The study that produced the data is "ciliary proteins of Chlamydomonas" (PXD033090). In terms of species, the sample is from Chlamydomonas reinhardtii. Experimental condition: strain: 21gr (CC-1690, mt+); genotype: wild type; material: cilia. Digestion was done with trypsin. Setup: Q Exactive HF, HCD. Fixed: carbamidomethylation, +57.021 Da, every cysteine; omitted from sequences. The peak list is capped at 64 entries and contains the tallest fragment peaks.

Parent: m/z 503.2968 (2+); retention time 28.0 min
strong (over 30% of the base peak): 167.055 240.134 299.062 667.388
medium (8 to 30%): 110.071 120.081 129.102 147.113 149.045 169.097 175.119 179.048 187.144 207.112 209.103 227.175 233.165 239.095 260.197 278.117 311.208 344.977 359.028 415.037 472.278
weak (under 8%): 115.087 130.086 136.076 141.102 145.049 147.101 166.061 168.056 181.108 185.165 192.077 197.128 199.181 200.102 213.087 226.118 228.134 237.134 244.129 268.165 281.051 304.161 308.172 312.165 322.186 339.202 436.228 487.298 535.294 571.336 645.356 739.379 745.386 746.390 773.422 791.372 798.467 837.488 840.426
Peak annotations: a2 at 141.102 | b2 at 169.097 | y1 at 175.119 | b3 at 240.134 | a4 at 311.208 | y3-17 at 312.165 | b4 at 339.202 | y7 at 667.388 | y9 at 837.488
Assignment: PAAVPAVAPGR
Assignment confidence: long shot
Other possibilities: none
Measured neutral mass: 1004.579 Da